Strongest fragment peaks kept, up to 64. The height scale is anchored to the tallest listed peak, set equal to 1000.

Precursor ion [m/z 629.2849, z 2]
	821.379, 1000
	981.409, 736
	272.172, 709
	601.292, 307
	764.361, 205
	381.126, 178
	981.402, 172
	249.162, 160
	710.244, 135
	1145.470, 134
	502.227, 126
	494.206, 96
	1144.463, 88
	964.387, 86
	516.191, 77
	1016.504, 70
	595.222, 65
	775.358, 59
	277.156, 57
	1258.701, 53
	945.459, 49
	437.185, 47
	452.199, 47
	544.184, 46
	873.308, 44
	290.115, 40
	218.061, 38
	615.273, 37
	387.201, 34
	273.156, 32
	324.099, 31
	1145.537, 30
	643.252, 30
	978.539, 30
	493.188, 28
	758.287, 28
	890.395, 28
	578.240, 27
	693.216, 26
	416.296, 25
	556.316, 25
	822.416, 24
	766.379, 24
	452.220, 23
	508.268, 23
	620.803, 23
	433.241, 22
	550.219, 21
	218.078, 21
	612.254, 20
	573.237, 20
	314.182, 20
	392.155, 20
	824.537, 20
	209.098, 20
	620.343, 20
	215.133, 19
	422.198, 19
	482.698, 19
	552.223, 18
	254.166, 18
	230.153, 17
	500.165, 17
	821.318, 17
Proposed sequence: IYC[Carbamidomethyl]GYVDDPR (high, 99%)
Mods: carbamidomethylation on C3; Formula: C55H80N14O18S; Monoisotopic mass: 1256.5496 Da; Mass error: +4.5 ppm; Matched intensity: 66%; Bonds covered: 8 of 9; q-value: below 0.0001; Neutral mass: 1256.555 Da; Residues the ladder does not order: P9-R10
Peak annotations:
821.38,y7+
981.41,y8+
272.17,y2+
601.29,y5+
764.36,y6+
249.16,a2+
502.23,y4+
494.21,b4+
1144.46,y9+
964.39,y8-NH3+
277.16,b2+
437.19,b3+
544.18,internal-YC[Carbamidomethyl]GY
218.06,internal-C[Carbamidomethyl]G
387.20,y3+
324.10,internal-YC[Carbamidomethyl]
482.70,y8-NH3++

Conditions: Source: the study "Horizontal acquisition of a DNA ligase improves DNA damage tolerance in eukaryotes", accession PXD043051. Sample species: Adineta vaga. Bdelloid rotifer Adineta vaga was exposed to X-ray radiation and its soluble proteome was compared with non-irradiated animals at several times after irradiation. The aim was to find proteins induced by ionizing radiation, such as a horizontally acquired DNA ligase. Conditions of this sample: material: whole animal soluble protein extract. The digesting enzyme was trypsin. Measured on timsTOF Pro.